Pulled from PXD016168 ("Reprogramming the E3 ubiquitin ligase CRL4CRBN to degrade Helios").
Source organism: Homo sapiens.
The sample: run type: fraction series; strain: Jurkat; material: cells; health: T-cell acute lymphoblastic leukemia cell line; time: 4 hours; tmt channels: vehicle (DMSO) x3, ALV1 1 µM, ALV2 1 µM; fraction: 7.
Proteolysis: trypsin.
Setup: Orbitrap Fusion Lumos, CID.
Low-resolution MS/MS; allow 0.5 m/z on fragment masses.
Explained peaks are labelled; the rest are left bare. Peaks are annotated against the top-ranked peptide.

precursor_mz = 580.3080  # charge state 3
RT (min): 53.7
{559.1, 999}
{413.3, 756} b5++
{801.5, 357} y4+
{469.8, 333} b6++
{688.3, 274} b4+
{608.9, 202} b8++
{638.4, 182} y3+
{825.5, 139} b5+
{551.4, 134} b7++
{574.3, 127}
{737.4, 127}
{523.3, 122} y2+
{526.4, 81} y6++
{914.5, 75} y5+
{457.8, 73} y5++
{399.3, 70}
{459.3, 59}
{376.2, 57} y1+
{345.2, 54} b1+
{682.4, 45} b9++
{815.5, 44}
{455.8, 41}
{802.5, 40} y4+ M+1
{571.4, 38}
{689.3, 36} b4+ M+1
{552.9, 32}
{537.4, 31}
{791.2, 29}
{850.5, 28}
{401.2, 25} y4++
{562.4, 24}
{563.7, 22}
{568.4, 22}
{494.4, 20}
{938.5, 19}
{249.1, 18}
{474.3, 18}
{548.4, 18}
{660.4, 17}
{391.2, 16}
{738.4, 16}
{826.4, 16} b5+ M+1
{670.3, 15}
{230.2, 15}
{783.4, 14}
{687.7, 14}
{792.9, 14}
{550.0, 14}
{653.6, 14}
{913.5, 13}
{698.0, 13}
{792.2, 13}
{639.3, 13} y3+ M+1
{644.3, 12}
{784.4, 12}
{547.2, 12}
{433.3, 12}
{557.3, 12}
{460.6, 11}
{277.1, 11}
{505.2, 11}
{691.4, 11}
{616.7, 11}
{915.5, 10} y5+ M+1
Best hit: [TMT6plex]-DETIHIYDM[Oxidation]K[TMT6plex]
Chance of being right: 99%
Competing matches: none in contention
Modified residues: a TMT 6/10/11-plex tag on the N-terminus, oxidation on M9 and a TMT 6/10/11-plex tag on K10
Calculated mass: 1737.9013 Da
Mass error: +0.5 ppm
Bonds covered: 7 of 9
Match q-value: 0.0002
Protein: p21-activated protein kinase-interacting protein 1 (PAK1IP1, Q9NWT1)
Organism: Homo sapiens
Precursor neutral mass: 1737.902 Da
Order not fixed by the main ion series: E2-I4